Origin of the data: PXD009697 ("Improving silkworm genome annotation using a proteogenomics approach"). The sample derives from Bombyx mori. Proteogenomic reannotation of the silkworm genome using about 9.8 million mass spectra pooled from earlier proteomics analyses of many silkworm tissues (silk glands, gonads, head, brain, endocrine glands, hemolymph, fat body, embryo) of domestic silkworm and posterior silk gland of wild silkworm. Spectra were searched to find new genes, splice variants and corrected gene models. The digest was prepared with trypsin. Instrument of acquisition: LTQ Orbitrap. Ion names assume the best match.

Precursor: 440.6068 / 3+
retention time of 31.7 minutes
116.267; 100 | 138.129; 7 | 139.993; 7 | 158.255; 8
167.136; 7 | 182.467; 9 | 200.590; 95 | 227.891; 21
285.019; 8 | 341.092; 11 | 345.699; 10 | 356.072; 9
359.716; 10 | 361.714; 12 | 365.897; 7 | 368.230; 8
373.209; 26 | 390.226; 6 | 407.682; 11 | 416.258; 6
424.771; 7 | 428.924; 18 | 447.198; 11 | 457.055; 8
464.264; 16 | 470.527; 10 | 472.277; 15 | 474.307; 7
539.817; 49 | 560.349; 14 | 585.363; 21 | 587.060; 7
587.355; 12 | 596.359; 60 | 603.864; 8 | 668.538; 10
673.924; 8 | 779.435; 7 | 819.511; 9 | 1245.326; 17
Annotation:
ion	m/z
y3	373.209
y4	472.277
y5	585.363
y6 2+	361.714
y7	779.435
y7 2+	390.226
y10 2+	539.817
y11 2+	596.359
b7 2+	368.230
b8 2+	424.771
b9 2+	474.307
b11 2+	587.355
b7-NH3 2+	359.716
b8-NH3 2+	416.258
Shortlist:
* KLSIVGHLVPEK, probability 0.99
Chemical formula: C61H106N16O16
Calculated monoisotopic mass: 1318.7973 Da
Error: +1.0 ppm
Order not fixed by the main ion series: S3-V5, P10-E11